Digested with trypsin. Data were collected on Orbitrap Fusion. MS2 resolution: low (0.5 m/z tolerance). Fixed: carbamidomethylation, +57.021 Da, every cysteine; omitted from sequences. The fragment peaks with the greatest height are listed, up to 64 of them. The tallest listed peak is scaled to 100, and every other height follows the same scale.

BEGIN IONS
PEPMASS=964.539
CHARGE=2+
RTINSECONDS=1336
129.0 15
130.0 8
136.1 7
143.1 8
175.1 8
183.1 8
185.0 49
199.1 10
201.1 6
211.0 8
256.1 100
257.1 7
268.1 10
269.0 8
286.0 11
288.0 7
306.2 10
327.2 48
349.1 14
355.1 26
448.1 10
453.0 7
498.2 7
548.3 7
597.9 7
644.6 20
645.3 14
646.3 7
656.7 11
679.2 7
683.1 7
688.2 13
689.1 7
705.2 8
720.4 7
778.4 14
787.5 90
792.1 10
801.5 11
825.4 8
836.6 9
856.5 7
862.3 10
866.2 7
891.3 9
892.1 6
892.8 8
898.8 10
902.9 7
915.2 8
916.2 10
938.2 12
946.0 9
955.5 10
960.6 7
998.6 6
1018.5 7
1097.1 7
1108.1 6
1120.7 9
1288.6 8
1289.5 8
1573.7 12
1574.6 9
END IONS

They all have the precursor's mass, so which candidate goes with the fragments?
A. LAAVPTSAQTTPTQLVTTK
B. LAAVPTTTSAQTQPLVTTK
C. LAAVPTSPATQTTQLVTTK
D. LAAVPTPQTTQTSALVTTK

Option C. b and y ions with a match: 12 for A, 9 for B, 14 for C and 10 for D.

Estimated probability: 99%
Interpreted peaks: 129.0 is y1-H2O; 185.0 is b2; 256.1 is b3; 327.2 is a4; 349.1 is y3; 355.1 is b4; 448.1 is y4; 688.2 is y13++; 778.4 is y15-H2O++; 787.5 is y15++; 891.3 is y8 or b10-H2O; 898.8 is y18-H2O++; 955.5 is parent-H2O++; 1120.7 is y10 or b12-H2O; 1288.6 is y12; 1289.5 is y12 iso1; 1573.7 is y15; 1574.6 is y15 iso1